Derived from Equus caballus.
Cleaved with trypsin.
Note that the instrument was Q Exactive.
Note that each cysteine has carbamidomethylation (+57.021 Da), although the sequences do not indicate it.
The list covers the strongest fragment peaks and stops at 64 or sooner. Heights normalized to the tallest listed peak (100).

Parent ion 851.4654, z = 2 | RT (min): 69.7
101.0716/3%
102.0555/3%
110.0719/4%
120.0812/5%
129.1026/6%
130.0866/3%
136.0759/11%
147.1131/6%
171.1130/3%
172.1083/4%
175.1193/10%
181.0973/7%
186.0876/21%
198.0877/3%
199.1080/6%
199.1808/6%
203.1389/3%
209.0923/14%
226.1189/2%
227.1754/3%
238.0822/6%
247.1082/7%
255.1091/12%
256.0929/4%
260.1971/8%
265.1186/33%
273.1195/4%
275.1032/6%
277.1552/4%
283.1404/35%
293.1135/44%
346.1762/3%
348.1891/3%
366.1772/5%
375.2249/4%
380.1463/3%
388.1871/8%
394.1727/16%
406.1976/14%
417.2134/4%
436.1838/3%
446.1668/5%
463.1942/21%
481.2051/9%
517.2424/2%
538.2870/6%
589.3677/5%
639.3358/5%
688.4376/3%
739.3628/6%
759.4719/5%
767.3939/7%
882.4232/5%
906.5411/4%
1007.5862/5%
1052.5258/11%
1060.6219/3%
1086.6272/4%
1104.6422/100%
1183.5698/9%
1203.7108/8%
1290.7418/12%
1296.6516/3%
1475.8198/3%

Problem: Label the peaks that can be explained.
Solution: 175.1193 -> y1; 589.3677 -> y5; 688.4376 -> y6; 759.4719 -> y7; 906.5411 -> y8; 1007.5862 -> y9; 1104.6422 -> y10; 1203.7108 -> y11; 1290.7418 -> y12; 1475.8198 -> y14; 1086.6272 -> y10-H2O; 209.0923 -> b2-H2O; 394.1727 -> b4-H2O; 481.2051 -> b5-H2O; 102.0555 -> a1; 199.1080 -> a2; 255.1091 -> internal GQS-H2O; 273.1195 -> internal GQS; 283.1404 -> internal PGQ; 346.1762 -> internal PTF; 417.2134 -> internal PTFA; 101.0716 -> imm(Q); 120.0812 -> imm(F)

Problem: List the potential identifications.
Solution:
- EPGQSVPTFAVTSLLR 0.99
Likely also present: EYLIMGLDGATYDLK [z=2] - 147.1131 -> y1; 260.1971 -> y2; 293.1135 -> b2; 375.2249 -> y3; 406.1976 -> b3; 538.2870 -> y4; 639.3358 -> y5; 767.3939 -> y7; 882.4232 -> y8; 1052.5258 -> y10; 1183.5698 -> y11; 1296.6516 -> y12